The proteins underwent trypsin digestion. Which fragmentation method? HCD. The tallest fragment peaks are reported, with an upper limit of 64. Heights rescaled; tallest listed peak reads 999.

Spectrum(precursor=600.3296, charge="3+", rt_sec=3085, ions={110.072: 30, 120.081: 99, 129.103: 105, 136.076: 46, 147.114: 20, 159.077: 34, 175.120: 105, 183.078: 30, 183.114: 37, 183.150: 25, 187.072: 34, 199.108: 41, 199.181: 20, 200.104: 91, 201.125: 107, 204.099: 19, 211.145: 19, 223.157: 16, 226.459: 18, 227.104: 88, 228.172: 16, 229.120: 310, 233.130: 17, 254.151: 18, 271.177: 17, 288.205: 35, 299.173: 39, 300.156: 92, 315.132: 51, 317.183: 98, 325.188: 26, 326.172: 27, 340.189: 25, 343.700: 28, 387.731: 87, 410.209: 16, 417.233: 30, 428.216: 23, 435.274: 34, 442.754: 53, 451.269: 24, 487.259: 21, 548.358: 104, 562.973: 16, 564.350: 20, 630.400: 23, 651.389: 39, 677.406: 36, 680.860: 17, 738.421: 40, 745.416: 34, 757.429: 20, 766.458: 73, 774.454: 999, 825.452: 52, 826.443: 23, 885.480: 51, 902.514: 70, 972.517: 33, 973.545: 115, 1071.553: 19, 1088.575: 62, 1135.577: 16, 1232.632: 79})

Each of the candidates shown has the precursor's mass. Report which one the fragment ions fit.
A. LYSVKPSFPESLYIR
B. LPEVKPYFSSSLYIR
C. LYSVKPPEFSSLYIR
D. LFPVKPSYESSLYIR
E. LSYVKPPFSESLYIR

It is B, LPEVKPYFSSSLYIR.

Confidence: secure
Fragment annotation: y1 (175.120), immonium F (120.081), y10 (1232.632), y7 (825.452), immonium Y (136.076), y6 (738.421), y5 (651.389), y2 (288.205), y8 (972.517), b3 (340.189), a2 (183.150), y3 (451.269), y4 (564.350), b2 (211.145), y2-NH3 (271.177), y11 2+ (680.860), y9 (1135.577)